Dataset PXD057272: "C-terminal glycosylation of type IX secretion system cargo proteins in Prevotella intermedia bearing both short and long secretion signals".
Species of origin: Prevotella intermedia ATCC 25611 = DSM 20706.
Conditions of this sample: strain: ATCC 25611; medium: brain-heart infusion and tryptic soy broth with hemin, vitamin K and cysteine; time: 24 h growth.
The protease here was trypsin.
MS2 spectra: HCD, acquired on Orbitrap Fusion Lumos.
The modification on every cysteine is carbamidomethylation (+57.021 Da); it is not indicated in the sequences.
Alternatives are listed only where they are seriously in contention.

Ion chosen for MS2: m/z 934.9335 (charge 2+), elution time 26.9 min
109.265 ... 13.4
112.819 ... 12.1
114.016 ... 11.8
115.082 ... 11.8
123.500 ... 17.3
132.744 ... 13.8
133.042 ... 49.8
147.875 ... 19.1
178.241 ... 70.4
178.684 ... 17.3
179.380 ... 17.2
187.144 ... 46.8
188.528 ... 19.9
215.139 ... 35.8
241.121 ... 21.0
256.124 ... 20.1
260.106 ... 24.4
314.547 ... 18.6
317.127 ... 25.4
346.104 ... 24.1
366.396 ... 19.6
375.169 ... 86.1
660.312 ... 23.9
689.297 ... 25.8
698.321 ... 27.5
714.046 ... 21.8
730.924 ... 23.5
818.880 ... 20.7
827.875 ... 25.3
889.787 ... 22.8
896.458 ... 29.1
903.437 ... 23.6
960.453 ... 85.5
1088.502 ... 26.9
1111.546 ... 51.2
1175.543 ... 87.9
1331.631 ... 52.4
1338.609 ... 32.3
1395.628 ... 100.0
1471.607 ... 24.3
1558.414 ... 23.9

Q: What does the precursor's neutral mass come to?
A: The expression (m/z − 1.00728) × 2 evaluates to 1867.852 Da.

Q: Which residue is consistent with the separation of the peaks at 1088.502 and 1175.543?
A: Gap: 87.041 | Match: serine (S) | Residue mass: 87.032

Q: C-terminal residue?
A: Residue: lysine (K).

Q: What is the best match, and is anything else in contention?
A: TICVGYSQGGSVAM(ox)ASHK (confidence 0.99)

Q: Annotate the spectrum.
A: 660.312: y6, 903.437: y9, 960.453: y10, 1088.502: y11, 1175.543: y12, 1338.609: y13, 1395.628: y14, 698.321: y14++, 827.875: y16++, 215.139: b2, 375.169: b3, 896.458: y10-CH4SO, 1111.546: y12-CH4SO, 1331.631: y14-CH4SO, 187.144: a2, 260.106: int. CV, 317.127: int. CVG, 133.042: imm C(cam)

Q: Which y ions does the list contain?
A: y6, y9, y10, y11, y12, y13, y14 and y16.